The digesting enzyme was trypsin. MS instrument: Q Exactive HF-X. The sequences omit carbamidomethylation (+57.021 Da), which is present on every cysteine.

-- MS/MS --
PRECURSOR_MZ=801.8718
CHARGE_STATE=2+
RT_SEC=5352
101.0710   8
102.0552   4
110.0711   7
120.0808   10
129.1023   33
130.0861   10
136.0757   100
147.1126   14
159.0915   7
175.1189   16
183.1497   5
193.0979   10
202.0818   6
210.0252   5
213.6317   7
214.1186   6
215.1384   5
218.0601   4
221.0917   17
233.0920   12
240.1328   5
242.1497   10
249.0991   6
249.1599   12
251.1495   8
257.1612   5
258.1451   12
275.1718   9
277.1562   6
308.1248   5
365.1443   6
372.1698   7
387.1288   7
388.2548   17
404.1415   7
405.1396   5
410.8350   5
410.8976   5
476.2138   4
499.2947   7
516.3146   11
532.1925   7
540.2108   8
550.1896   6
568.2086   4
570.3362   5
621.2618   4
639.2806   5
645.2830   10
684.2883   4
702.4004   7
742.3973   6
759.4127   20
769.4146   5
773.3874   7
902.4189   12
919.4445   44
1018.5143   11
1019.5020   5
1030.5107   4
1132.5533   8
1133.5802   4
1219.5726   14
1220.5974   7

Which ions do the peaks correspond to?
101.07 imm Q
129.10 y1-H2O
130.09 y1-NH3
136.08 imm Y
147.11 y1
159.09 imm W
193.10 a2
202.08 int. SN
214.12 int. NV
218.06 int. CG
221.09 b2
242.15 int. QL
257.16 y2-H2O
258.15 y2-NH3
275.17 y2
308.12 int. GYS
365.14 int. YSN
388.25 y3
404.14 int. CGW
516.31 y4
532.19 int. CGWQ
568.21 b5-NH3
702.40 y5
759.41 y6
902.42 y7-NH3
919.44 y7
1018.51 y8
1132.55 y9

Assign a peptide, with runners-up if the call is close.
YGYSNVCGWQLQK - 0.99